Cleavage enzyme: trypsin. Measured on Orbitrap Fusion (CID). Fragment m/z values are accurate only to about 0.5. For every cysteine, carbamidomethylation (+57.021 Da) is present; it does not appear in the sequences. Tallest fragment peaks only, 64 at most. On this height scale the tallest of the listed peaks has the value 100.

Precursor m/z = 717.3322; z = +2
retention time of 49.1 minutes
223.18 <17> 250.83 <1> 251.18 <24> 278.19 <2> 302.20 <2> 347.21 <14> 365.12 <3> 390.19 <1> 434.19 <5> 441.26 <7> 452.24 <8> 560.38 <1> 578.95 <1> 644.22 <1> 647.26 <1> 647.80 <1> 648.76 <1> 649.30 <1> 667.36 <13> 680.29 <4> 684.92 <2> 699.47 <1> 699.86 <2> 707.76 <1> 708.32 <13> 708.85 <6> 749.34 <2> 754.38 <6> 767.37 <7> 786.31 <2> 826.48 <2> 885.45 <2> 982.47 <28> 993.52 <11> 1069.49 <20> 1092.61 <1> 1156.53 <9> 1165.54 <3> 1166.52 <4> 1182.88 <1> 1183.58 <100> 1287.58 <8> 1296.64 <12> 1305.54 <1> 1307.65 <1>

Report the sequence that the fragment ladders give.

The precursor ion at m/z 717.3322 carries charge 2+, so its neutral mass is 1432.650 Da.

y series from the C-terminal end, starting value H2O + H+ (19.018):
y2 278.19: +259.17 = possibly C(+57.02) + V, or K/Q + M (order not shown)
y3 441.26: +163.07 = Y
y5 667.36: +226.10 = possibly E + P, or L/I + L/I (order not shown)
y6 754.38: +87.02 = S
y8 982.47: +228.09 = possibly D + L/I, or E + V, or M + P, or N + N (order not shown)
y9 1069.49: +87.02 = S
y10 1183.58: +114.09 = N
y11 1296.64: +113.06 = L/I
Difference between MH+ and the last y ion: 137.02 = H

The b ladder begins at 1.007 (a proton) and is read from the N-terminus:
b2 251.18: +250.17 = possibly H + L/I, or S + Y (order not shown)
b3 365.12: +113.94 = N
b4 452.24: +87.12 = S
b6 680.29: +228.05 = possibly D + L/I, or E + V, or M + P, or N + N (order not shown)
b7 767.37: +87.08 = S
b9 993.52: +226.15 = possibly E + P, or L/I + L/I (order not shown)
b10 1156.53: +163.01 = Y
b11 1287.58: +131.05 = M
Beyond the last b ion, up to the whole peptide (MH+, less water): 128.07 = K/Q

Reading, N- to C-terminus: HLNS[gap 228.05]S[gap 226.15]YM(K/Q) (unresolved stretches are given as masses). Each L may be isoleucine.

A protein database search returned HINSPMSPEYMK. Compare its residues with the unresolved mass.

- PM: calculated 228.093, observed 228.05
- PE: calculated 226.095, observed 226.15
Total: 1432.648 Da calculated, 1432.650 Da from the precursor.

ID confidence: fairly confident
Peaks accounted for:
223.18: a2
251.18: b2
278.19: y2
347.21: b3-H2O
365.12: b3
441.26: y3
452.24: b4
667.36: y5
680.29: b6
708.32: p-H2O++
749.34: b7-H2O
754.38: y6
767.37: b7
982.47: y8
993.52: b9
1069.49: y9
1156.53: b10
1165.54: y10-H2O
1166.52: y10-NH3
1183.58: y10
1287.58: b11
1296.64: y11